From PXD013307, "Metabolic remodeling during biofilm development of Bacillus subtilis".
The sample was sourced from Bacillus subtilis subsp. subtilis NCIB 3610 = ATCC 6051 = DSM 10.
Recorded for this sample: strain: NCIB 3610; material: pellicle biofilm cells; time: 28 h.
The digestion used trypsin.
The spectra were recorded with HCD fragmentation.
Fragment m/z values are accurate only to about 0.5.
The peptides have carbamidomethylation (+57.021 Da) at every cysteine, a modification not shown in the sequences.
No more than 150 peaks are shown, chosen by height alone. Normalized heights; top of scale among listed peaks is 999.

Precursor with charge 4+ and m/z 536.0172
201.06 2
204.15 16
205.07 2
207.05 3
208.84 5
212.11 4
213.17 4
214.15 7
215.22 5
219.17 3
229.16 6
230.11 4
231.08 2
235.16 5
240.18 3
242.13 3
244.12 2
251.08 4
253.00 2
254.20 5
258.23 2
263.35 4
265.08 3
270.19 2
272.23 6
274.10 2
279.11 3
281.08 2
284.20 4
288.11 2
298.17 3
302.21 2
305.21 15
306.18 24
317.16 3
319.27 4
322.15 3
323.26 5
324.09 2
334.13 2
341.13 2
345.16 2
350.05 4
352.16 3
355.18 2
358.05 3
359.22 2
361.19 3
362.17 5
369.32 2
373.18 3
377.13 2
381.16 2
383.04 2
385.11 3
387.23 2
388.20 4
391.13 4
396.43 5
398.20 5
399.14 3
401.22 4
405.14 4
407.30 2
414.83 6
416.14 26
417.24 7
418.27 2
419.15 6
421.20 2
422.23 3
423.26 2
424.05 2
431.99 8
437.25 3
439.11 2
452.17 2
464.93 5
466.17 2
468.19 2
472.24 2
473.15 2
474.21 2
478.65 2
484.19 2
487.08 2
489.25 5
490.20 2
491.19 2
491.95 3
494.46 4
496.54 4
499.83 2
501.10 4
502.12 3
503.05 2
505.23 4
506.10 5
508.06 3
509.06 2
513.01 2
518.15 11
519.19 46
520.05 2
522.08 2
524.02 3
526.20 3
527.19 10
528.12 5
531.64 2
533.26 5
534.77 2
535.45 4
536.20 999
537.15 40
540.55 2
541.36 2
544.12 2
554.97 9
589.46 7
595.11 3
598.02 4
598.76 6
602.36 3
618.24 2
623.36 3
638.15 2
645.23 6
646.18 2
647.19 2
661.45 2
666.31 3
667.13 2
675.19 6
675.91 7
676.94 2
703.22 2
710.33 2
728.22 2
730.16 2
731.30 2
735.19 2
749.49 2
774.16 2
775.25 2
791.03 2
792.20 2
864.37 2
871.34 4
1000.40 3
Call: NNEKPAHAFVSPGFTQPDGK (99%)
Mods: none; Formula: C95H141N27O30; Mass error: +2.8 ppm; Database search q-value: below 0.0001; From protein: Dipeptide-binding protein DppE (dppE, P26906); Organism: Bacillus subtilis; Measured neutral mass: 2140.040 Da
Identified fragments:
204.15,y(2)+
208.84,y(4)++
212.11,b(2)-NH3+
229.16,b(2)+
319.27,y(3)+
323.26,y(6)++
358.05,b(3)+
398.20,y(4)-H2O+
416.14,y(4)+
417.24,y(4)+ 13C
505.23,b(9)++
554.97,b(10)++
598.76,b(11)++
645.23,y(6)+
646.18,y(6)+ 13C